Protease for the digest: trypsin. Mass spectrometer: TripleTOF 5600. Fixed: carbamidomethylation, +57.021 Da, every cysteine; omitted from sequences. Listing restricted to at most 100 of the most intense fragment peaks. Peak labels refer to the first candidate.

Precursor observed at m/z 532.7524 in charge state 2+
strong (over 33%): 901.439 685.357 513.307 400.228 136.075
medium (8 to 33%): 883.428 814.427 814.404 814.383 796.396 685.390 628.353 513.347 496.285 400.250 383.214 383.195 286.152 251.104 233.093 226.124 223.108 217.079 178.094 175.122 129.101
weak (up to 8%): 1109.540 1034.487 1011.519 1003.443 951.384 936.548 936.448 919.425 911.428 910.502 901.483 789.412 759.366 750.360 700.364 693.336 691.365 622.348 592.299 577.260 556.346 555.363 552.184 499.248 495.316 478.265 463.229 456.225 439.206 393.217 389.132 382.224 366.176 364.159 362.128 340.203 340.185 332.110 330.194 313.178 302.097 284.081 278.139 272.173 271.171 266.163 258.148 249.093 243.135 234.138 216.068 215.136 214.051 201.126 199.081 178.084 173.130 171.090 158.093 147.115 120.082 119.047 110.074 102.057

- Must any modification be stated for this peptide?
  Nope.

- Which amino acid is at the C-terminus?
  Arginine, i.e. R.

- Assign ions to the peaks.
  513.307 y5; 136.075 immonium Y; 400.228 y4; 901.439 y9; 685.357 y7; 223.108 a2; 814.404 y8; 175.122 y1; 383.195 internal GDLP; 883.428 y9-H2O; 796.396 y8-H2O; 496.285 y5-NH3; 233.093 b2-H2O; 286.152 y3-NH3; 628.353 y6; 251.104 b2; 302.097 internal EGD; 158.093 y1-NH3; 362.128 b3-H2O; 389.132 internal SEGD; 552.184 b5

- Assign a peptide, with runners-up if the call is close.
  YSEGDLPGAR
Est. probability: 0.99
Other contenders: nothing close